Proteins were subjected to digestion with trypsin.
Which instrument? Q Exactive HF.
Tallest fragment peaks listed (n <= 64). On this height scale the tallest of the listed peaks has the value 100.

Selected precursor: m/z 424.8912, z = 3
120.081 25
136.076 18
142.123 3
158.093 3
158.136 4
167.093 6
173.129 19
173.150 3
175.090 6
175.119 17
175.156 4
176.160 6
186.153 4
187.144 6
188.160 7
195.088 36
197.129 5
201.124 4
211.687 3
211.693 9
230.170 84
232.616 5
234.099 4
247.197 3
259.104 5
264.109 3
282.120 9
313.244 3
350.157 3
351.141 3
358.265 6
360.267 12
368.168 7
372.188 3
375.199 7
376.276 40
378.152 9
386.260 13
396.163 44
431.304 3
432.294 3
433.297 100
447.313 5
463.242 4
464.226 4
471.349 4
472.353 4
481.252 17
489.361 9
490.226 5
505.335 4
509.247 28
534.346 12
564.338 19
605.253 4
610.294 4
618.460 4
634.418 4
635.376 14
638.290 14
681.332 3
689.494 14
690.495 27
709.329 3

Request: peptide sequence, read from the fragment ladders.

With m/z 424.8912 and charge 3+, the precursor has a neutral mass of 1271.652 Da.

Here is the y series, read from the C-terminus and starting from water plus a proton (19.018):
y1 376.276: +357.258 = K(+229.16)
y2 433.297: +57.021 = G
y3 564.338: +131.041 = M
y4 635.376: +71.038 = A
Gap from the last y ion to MH+: 637.28 = a gap that this step does not resolve

In the b series, reading runs from the N-terminus and begins at a proton (1.007):
b2 195.088: +194.081 = tentatively G + H, order unknown
b3 282.120: +87.032 = S
b4 396.163: +114.043 = N
b5 509.247: +113.084 = L/I
b6 638.290: +129.043 = E
b7 709.329: +71.039 = A
Taking water and the last b ion from MH+ leaves 545.32 = a gap that this step does not resolve

These singly charged ions give only part of the sequence: [194.081 Da]SNLEAMGK[TMT6plex]. L is written for L/I.

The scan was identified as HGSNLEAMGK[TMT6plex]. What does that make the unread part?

194.081: HG, 194.080 by calculation
Whole peptide: calculated 1271.650 Da, measured 1271.652.

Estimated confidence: high
Assigned peaks: 376.276 is y(1); 433.297 is y(2); 564.338 is y(3); 635.376 is y(4); 195.088 is b(2); 282.120 is b(3); 396.163 is b(4); 509.247 is b(5); 638.290 is b(6); 709.329 is b(7); 358.265 is y(1)-H2O; 264.109 is b(3)-H2O; 378.152 is b(4)-H2O; 167.093 is a(2); 368.168 is a(4); 481.252 is a(5); 610.294 is a(6); 681.332 is a(7); 259.104 is int(GSN); 372.188 is int(GSNL); 230.170 is whole tag